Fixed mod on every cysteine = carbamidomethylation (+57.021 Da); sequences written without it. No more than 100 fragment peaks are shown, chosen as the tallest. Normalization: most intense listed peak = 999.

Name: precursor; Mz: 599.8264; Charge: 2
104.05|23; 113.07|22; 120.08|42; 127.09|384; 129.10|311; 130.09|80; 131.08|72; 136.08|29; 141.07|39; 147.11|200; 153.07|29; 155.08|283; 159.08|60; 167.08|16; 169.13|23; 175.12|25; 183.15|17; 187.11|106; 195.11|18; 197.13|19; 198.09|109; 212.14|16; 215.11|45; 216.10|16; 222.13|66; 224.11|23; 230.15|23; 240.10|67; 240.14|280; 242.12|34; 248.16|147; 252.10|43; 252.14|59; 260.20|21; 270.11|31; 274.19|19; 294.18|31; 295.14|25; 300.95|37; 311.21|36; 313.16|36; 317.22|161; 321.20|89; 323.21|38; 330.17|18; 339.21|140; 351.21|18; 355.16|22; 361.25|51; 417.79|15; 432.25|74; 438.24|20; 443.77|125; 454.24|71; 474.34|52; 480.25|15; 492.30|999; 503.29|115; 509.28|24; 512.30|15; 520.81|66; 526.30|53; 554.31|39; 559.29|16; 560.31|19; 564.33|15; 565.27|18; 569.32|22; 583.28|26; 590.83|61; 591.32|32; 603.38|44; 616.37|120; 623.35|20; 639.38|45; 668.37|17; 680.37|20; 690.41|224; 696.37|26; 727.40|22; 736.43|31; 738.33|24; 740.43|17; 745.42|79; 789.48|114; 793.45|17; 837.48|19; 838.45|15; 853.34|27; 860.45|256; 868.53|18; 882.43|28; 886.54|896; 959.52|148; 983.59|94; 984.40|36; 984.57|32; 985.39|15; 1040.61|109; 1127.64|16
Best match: (pyro)-QKVDELADGLK [secure]
Mods: cyclisation to pyroglutamate on the N-terminus
Molecular formula: C52H87N13O19
Theoretical neutral mass: 1197.6241 Da
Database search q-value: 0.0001
Ions assigned:
mz,ion
129.10,y1-H2O
130.09,y1-NH3
147.11,y1
212.14,a2
222.13,b2-H2O
240.14,b2
260.20,y2
311.21,a3
317.22,y3
321.20,b3-H2O
339.21,b3
432.25,y4
454.24,b4
503.29,y5
565.27,b5-H2O
583.28,b5
616.37,y6
668.37,a6
696.37,b6
727.40,y7-H2O
745.42,y7
860.45,y8
882.43,b8
959.52,y9

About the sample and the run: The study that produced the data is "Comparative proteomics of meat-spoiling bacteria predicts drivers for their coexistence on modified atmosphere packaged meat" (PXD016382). The protease here was trypsin. Instrument: Q Exactive HF-X, HCD.